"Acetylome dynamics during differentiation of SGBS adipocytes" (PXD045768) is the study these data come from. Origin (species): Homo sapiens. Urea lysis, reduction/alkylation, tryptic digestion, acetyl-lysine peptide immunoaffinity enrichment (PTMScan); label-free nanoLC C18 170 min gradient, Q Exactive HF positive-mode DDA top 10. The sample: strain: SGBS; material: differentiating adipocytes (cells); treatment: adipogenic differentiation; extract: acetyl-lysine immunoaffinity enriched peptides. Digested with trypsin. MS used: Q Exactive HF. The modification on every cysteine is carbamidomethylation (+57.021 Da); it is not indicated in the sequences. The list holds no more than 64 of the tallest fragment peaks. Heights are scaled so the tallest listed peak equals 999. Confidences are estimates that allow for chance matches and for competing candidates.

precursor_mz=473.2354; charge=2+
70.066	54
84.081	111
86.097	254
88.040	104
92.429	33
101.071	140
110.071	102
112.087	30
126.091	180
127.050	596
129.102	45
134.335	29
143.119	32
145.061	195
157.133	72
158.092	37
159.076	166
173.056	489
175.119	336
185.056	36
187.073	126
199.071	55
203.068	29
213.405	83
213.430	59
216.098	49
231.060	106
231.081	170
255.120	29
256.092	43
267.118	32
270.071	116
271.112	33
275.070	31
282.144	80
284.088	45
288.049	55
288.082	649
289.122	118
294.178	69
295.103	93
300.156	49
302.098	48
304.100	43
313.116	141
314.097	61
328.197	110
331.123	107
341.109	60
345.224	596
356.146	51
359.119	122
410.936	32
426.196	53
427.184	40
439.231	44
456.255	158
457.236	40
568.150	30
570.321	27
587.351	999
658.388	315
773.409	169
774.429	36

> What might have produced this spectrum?
#1 GDDALEK(ac)R: 0.98

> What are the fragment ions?
175.119 is y1 | 345.224 is y2 | 587.351 is y4 | 294.178 is y4^2 | 658.388 is y5 | 773.409 is y6 | 173.056 is b2 | 288.082 is b3 | 359.119 is b4 | 158.092 is y1-NH3 | 328.197 is y2-NH3 | 456.255 is y3-H2O | 457.236 is y3-NH3 | 570.321 is y4-NH3 | 270.071 is b3-H2O | 341.109 is b4-H2O | 145.061 is a2 | 331.123 is a4 | 159.076 is int(DA-CO) | 187.073 is int(DA) | 203.068 is int(DD-CO) | 231.060 is int(DD) | 282.144 is int(EK(ac)-H2O) | 300.156 is int(EK(ac)) | 302.098 is int(DDA) | 86.097 is Imm-L/I | 88.040 is Imm-D | 112.087 is Imm-R-NH3 | 126.091 is Imm-K(ac)-NH3 | 143.119 is Imm-K(ac)

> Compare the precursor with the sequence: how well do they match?
The computed m/z is 473.2354; the error is therefore -0.1 ppm.

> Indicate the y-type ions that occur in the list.
y1, y2, y4, y5 and y6.